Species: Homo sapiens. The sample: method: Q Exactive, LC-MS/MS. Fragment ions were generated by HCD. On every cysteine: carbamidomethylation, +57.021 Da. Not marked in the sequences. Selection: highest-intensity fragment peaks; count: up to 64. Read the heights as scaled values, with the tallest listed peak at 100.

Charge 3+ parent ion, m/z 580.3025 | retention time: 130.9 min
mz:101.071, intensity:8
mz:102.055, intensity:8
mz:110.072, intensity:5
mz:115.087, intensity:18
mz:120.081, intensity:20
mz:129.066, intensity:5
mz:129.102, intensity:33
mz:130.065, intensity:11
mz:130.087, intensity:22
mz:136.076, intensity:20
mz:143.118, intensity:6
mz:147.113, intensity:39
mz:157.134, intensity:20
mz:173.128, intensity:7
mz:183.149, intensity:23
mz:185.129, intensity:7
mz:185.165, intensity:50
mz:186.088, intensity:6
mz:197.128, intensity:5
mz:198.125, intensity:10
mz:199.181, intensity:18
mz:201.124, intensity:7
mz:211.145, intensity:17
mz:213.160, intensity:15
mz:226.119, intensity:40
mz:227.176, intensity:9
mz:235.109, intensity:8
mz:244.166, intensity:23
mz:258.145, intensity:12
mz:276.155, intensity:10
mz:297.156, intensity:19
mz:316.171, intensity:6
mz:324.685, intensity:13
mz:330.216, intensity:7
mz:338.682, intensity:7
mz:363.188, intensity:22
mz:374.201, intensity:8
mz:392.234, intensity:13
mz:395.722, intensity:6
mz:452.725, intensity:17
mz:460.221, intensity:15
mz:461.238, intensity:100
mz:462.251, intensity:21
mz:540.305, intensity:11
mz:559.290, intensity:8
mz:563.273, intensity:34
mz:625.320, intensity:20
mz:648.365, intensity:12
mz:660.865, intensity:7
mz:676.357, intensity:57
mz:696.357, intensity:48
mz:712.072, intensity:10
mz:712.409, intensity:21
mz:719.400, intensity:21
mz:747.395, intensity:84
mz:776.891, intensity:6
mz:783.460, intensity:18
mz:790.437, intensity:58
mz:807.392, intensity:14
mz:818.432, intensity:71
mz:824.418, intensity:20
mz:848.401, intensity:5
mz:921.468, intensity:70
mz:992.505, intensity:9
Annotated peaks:
y8++ 461.24
b6+ 747.40
b7+ 818.43
y8+ 921.47
a7+ 790.44
b5+ 676.36
y6+ 696.36
int PQ 226.12
y1+ 147.11
b4+ 563.27
y1-H2O+ 129.10
y3+ 363.19
y1-NH3+ 130.09
a6+ 719.40
y5+ 625.32
int LA-CO 157.13
y7+ 824.42
Y immonium 136.08
int APQ 297.16
y8-NH3++ 452.73
int PQAY 460.22
y7-NH3+ 807.39
y2-H2O+ 258.15
a5+ 648.37
int PQ-CO 198.13
y2+ 276.16
y9+ 992.51
int PQAYV 559.29
E immonium 102.06
Q immonium 101.07
int AY 235.11
b6++ 374.20
int LA 185.13
b5++ 338.68
Possible sequences:
1. RYGWLAAPQAYVSEK (99%)
PTMs: none
Theoretical neutral mass: 1737.8839 Da
Precursor mass error: +1.0 ppm
Intensity explained: 71%
Backbone bonds with an ion: 10 of 14
From protein: 1,4-alpha-glucan-branching enzyme (GBE1, Q04446)
Protein positions: 593-607
Protein's organism: Homo sapiens
Neutral mass: 1737.886 Da
Residues whose order the peaks leave open: R1-W4, Y11-V12